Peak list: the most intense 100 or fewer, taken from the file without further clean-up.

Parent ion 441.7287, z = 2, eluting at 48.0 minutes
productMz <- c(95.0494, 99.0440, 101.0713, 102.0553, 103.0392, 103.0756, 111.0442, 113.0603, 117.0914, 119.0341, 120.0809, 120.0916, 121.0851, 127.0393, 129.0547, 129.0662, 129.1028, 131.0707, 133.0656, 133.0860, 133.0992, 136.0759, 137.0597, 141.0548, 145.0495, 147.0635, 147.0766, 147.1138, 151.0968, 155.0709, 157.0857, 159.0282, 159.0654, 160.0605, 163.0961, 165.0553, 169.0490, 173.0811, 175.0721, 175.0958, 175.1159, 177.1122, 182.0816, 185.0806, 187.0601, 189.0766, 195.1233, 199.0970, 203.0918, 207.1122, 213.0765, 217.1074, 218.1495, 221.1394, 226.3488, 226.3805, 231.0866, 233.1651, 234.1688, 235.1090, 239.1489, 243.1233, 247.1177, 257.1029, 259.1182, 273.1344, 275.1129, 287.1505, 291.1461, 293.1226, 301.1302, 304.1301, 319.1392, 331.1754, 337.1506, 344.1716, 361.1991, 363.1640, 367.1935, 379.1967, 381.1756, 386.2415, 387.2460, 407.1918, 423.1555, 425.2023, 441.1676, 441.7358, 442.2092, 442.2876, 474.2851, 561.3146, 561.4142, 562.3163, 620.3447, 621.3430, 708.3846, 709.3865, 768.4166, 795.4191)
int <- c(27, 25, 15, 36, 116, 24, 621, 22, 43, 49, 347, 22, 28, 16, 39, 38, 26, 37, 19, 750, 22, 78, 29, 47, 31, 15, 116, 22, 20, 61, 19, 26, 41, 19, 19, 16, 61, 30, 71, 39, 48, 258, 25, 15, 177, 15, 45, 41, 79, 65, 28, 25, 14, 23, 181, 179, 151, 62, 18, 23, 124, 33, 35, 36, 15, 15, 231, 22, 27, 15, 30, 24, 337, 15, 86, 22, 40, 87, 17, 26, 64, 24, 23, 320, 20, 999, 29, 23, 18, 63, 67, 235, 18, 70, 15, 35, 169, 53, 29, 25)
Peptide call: SSFSIWR [0.90]
Mods: none | Molecular formula: C41H59N11O11 | Mass error: +3.7 ppm | Bond coverage: 6 of 6 | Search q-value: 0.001 | From protein: Zinc finger and BTB domain-containing protein 21 (ZBTB21, Q9ULJ3) | Residues the ladder does not order: none
Peaks accounted for: 120.0809 imm. F | 121.0851 imm. F+i | 147.0766 a2 | 175.0721 b2 | 175.1159 y1 | 304.1301 b3-H2O | 344.1716 y2-NH3 | 361.1991 y2 | 474.2851 y3 | 561.3146 y4 | 562.3163 y4+i | 708.3846 y5 | 709.3865 y5+i | 795.4191 y6

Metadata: Material from Homo sapiens was analysed. Recorded for this sample: strain: MCF7; material: cells; extract: pan-14-3-3 immunoprecipitation. The peptides result from digestion with trypsin. Acquired on Orbitrap Exploris 480 with HCD.